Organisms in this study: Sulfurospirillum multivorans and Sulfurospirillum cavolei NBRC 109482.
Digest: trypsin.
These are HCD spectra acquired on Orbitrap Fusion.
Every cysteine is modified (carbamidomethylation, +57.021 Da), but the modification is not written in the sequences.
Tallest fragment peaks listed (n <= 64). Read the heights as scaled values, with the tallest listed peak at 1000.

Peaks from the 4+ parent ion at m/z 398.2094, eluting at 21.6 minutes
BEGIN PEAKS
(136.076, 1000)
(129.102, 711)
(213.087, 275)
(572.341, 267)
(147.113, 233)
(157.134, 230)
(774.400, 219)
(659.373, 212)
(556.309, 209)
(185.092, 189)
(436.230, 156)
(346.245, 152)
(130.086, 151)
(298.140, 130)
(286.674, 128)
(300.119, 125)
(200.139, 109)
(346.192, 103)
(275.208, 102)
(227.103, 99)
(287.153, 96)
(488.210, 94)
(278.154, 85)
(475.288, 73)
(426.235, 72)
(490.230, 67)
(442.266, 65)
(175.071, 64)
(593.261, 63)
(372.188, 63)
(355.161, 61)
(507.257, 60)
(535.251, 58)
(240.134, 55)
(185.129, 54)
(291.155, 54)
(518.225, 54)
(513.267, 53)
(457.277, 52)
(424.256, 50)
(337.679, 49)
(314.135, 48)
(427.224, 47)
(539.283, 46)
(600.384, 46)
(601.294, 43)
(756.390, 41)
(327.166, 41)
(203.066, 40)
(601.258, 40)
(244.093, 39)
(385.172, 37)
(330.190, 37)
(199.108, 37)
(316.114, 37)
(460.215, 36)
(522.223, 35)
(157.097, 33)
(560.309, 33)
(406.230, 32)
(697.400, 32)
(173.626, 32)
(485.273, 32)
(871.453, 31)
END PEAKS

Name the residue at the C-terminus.
K, lysine.

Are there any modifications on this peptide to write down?
None to report.

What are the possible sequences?
ALKENYPDSPEAKK
P(correct): 99%

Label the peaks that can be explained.
129.102 is y_1-H2O; 130.086 is y_1-NH3; 136.076 is Y immonium; 147.113 is y_1; 157.097 is int(SP-CO); 157.134 is a_2; 173.626 is y_3^2+; 175.071 is int(DS-CO); 185.092 is int(SP); 185.129 is b_2; 199.108 is int(PE-CO); 200.139 is int(AK); 203.066 is int(DS); 213.087 is int(PD); 227.103 is int(PE); 244.093 is int(EN); 275.208 is y_2; 286.674 is y_5^2+; 291.155 is y_8^3+; 298.140 is int(PEA); 300.119 is int(PDS); 314.135 is int(SPE); 330.190 is y_6^2+; 346.245 is y_3; 372.188 is int(KEN); 385.172 is int(SPEA); 424.256 is b_4-H2O; 426.235 is int(PEAK); 427.224 is y_8-H2O^2+; 436.230 is y_8^2+; 442.266 is b_4; 457.277 is y_4-H2O; 475.288 is y_4; 485.273 is int(LKEN); 535.251 is int(KENY); 539.283 is b_5-NH3; 556.309 is b_5; 572.341 is y_5; 659.373 is y_6; 756.390 is y_7-H2O; 774.400 is y_7; 871.453 is y_8

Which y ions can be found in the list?
y1, y2, y3, y4, y5, y6, y7 and y8.